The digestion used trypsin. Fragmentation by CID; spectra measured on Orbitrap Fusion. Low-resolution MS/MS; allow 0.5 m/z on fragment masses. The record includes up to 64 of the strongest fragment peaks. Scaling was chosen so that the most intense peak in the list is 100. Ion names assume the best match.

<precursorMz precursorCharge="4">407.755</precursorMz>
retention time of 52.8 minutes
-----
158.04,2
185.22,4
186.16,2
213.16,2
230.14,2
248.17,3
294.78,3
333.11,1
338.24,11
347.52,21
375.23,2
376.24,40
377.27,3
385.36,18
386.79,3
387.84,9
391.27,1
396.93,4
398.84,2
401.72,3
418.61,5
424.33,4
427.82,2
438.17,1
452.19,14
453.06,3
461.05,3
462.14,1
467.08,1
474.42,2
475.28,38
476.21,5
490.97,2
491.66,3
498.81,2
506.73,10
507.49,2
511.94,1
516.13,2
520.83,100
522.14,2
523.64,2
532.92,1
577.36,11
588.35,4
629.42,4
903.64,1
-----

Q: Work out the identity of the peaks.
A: b8++ at 520.83, y1 at 376.24, y2 at 475.28, b7++ at 452.19, b9++ at 577.36, y2 13C at 476.21, y3 at 588.35, y3++ at 294.78, y5++ at 398.84

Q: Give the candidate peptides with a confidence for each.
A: [TMT6plex]-M[Oxidation]AALLSAHLVK[TMT6plex], probability 99%

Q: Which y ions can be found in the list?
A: y1, y2, y3 and y5.

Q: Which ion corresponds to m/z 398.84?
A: The peak at m/z 398.84 is assigned to y5++, which represents the last 5 residues (AHLVK), charge 2+.

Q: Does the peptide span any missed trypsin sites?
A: It has none.